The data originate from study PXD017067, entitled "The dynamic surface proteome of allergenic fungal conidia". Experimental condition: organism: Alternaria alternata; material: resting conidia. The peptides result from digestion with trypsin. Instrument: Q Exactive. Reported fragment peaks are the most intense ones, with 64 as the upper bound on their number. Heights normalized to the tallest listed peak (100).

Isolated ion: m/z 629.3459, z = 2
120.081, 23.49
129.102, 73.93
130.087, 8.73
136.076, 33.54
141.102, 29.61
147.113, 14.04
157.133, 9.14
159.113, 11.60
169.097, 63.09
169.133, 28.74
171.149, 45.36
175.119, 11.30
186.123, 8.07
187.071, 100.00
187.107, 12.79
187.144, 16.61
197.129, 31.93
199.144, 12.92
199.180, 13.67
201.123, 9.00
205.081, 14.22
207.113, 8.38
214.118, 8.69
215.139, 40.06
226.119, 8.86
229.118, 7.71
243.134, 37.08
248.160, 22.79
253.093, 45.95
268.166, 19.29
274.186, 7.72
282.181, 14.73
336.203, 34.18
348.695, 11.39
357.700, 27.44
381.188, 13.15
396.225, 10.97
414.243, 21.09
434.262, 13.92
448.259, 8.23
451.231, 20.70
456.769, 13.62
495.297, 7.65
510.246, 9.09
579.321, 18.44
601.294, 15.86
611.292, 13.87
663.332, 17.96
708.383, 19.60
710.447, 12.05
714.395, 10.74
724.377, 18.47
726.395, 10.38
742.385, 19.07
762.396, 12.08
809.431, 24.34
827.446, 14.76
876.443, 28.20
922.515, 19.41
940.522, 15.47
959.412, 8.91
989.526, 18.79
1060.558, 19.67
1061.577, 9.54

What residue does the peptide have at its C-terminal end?
Glycine [G].

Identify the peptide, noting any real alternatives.
VVHDKFTIIEG - secure, 99%

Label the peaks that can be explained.
imm(F)	120.081
a2+	171.149
y2-H2O+	187.071
b2+	199.144
y2+	205.081
b3+	336.203
int. HDK	381.188
b4+	451.231
b5+	579.321
b6-H2O+	708.383
b6+	726.395
b7-H2O+	809.431
b7+	827.446
b8-H2O+	922.515
b8+	940.522

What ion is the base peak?
Peak at m/z 187.071, assigned y2-H2O+: the last 2 residues (EG), charge 1+ after loss of water.

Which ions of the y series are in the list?
y2.

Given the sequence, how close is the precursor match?
Since the calculated m/z is 629.3455, the error works out to +0.6 ppm.

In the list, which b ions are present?
b2, b3, b4, b5, b6, b7 and b8.